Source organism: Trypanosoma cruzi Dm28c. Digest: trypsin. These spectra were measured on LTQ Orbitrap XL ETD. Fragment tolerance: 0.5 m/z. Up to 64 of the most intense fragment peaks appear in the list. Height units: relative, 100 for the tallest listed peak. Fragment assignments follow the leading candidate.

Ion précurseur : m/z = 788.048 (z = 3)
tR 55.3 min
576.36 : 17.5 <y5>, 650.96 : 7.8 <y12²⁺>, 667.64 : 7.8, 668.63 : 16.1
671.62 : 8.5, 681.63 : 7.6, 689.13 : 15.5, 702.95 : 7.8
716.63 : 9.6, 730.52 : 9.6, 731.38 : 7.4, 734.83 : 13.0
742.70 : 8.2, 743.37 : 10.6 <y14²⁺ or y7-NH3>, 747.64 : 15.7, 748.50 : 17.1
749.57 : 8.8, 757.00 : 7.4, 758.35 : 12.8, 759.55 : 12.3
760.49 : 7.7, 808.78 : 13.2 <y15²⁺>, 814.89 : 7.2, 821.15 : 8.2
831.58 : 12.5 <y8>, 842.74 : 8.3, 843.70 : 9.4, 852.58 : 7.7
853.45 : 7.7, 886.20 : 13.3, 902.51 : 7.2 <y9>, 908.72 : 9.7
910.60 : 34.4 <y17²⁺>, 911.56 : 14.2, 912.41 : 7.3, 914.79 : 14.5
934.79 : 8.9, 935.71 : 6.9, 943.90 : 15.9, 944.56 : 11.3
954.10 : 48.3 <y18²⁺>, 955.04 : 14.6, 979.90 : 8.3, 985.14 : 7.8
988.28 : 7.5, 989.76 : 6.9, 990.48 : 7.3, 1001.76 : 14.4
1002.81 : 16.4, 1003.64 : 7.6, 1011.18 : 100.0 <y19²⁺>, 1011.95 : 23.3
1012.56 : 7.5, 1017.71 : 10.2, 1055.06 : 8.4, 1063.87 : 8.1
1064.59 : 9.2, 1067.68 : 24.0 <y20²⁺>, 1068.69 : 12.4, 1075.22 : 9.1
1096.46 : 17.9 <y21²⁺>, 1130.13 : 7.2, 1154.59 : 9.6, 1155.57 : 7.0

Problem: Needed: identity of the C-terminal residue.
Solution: It is lysine (K).

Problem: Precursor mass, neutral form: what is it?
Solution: M = (m/z − 1.00728) × 3 = 2361.122 Da.

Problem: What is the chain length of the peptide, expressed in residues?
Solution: The peptide is 23 residues long.

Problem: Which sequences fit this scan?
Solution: NGGLNSGFMIAHC(cam)TAAALVSENK
Certainty: very strong

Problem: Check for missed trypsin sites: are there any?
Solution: Count: 0.